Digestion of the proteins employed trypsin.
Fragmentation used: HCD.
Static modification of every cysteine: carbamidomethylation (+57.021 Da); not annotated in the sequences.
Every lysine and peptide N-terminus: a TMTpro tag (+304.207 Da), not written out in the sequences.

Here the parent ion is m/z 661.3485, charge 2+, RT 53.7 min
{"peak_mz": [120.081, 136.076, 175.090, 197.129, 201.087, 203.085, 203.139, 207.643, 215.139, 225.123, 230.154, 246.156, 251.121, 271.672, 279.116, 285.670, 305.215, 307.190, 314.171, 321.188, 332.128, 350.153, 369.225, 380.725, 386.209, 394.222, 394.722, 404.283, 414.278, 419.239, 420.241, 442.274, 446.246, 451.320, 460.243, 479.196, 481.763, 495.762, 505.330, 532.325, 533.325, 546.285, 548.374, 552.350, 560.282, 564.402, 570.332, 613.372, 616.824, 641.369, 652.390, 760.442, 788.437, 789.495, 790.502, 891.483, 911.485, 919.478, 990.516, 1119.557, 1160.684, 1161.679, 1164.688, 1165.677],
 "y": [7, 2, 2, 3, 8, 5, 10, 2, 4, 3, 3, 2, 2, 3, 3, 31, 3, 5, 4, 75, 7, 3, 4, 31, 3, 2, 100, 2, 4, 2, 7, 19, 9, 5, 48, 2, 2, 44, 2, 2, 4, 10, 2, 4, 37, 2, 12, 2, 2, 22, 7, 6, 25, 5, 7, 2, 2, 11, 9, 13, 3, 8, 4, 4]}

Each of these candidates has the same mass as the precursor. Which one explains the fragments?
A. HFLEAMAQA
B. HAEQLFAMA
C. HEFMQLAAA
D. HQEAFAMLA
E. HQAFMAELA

Select E (HQAFMAELA).

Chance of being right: 99%
Fragment matches: F immonium 120.081 | int. MA-CO 175.090 | int. AE 201.087 | int. MA 203.085 | y2 203.139 | int. FM-CO 251.121 | int. FM 279.116 | whole tag 305.215 | y3-H2O 314.171 | int. MAE 332.128 | int. AFM 350.153 | b4-NH3++ 386.209 | b4++ 394.722 | a1 414.278 | b1 442.274 | b5++ 460.243 | int. FMAE 479.196 | b6++ 495.762 | b7++ 560.282 | b2 570.332 | a3 613.372 | b8++ 616.824 | b3 641.369 | a4 760.442 | b4 788.437 | a5 891.483 | b5 919.478 | b6 990.516 | b7 1119.557